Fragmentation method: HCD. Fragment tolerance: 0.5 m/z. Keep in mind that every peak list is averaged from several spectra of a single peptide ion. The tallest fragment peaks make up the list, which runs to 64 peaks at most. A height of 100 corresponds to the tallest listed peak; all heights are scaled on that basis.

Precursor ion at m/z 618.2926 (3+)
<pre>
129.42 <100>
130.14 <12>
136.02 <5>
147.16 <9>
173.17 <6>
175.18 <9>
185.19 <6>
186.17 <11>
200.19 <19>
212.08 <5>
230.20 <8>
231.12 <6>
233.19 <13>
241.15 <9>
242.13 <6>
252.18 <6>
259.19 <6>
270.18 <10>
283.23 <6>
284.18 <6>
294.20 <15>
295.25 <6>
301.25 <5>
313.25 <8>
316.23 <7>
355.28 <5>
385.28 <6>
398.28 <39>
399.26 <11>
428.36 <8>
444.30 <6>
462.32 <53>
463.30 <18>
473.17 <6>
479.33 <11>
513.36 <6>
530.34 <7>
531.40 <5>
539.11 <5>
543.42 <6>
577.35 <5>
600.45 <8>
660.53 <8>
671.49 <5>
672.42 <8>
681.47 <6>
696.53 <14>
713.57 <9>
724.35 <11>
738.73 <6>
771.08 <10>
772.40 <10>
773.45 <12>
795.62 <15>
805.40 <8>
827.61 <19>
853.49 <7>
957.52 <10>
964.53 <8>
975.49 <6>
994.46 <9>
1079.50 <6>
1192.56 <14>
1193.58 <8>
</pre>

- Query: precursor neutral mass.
  The expression (m/z − 1.00728) × 3 evaluates to 1851.856 Da.

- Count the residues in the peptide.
  Its length is 16 residues.

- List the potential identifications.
  1. AKLDGKEEEEFDPAM(ox)K [0.99]

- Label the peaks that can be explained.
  {"462.32": "y4", "200.19": "b2", "827.61": "y14²⁺", "463.30": "y4 M+1", "294.20": "y2", "696.53": "b12²⁺", "130.14": "y1-NH3", "724.35": "y6", "771.08": "y13²⁺", "147.16": "y1", "713.57": "y12²⁺", "428.36": "b4", "313.25": "b3", "964.53": "y8-H2O", "444.30": "y4-H2O", "577.35": "y5"}

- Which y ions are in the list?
  y1, y2, y4, y5, y6, y12, y13 and y14.

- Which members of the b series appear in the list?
  b2, b3, b4 and b12.